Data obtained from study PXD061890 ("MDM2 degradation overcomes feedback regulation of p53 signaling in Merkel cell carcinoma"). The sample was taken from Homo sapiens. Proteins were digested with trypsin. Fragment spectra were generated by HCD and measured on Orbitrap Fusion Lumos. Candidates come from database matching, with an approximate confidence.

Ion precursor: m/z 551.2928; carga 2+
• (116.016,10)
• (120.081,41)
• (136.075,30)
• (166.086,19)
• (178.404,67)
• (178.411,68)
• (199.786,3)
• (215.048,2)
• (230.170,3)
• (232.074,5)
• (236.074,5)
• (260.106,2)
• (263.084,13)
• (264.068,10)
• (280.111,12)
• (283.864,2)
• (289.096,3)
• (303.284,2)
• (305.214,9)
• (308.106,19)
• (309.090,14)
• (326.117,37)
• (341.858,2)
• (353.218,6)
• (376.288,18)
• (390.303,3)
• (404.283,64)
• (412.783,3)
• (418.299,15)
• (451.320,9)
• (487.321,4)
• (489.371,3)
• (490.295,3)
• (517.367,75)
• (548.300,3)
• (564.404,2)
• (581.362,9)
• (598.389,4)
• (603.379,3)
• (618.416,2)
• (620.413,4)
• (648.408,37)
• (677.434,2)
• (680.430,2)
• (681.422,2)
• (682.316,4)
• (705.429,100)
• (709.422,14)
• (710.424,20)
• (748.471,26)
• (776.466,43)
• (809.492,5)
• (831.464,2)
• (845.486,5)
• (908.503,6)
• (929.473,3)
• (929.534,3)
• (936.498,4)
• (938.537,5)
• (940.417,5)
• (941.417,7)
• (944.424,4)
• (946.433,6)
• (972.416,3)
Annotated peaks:
mz,ion
166.086,y1
326.117,y2
404.283,b1
517.367,b2
648.408,b3
705.429,b4
776.466,b5
936.498,b6
308.106,y2-H2O
376.288,a1
489.371,a2
620.413,a3
677.434,a4
748.471,a5
908.503,a6
232.074,internal AC[+57.0215]
260.106,internal MGA
289.096,internal GAC[+57.0215]
120.081,immonium F
305.214,intact tag
Likeliest peptide: [+304.2071]-VLMGAC[+57.0215]F - 99%
Molecular formula: C43[13C]7H81N9[15N]2O12S2; Precursor mass error: +2.5 ppm; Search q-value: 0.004; Protein: Mitogen-activated protein kinase kinase kinase kinase 5 (MAP4K5, Q9Y4K4); Protein's organism: Homo sapiens; Precursor neutral mass: 1100.571 Da; Cleavage: one end was not made by the enzyme; Stretches of unproven order: none